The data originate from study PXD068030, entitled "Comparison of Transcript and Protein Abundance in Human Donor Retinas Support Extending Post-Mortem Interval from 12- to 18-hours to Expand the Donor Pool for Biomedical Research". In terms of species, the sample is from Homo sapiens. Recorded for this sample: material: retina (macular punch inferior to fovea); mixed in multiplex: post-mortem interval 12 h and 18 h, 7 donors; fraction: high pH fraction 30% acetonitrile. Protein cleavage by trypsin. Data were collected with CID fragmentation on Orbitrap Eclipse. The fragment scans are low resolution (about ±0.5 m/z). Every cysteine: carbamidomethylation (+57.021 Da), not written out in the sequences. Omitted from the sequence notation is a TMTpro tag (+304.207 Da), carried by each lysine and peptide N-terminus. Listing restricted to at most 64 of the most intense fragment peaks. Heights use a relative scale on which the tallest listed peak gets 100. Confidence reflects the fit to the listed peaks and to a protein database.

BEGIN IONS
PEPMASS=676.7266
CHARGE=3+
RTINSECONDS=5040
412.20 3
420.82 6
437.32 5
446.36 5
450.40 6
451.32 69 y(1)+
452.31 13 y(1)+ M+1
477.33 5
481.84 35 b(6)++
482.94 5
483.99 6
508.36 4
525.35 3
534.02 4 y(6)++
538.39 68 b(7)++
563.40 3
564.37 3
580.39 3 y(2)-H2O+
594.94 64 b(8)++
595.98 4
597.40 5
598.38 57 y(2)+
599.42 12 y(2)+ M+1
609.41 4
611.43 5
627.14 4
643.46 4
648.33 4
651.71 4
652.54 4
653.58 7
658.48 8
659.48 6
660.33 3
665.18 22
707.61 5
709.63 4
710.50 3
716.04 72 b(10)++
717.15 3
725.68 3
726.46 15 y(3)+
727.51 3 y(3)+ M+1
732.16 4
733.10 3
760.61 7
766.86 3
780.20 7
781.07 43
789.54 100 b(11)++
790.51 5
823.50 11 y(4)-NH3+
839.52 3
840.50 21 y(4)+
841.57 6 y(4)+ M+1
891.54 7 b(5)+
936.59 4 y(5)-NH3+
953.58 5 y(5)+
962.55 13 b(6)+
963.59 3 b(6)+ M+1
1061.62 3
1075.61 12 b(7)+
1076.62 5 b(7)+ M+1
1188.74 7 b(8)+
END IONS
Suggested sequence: EDQTLALLNQFK
Match probability: 0.99
Formula: C79[13C]14H152N18[15N]4O27; Theoretical neutral mass: 2027.1548 Da; Share of listed intensity explained: 72%; Backbone bonds with an ion: 7 of 11; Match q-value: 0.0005; Source protein: Spliceosome-associated protein CWC27 homolog (CWC27, Q6UX04); Position in protein: 382-393; Organism: Homo sapiens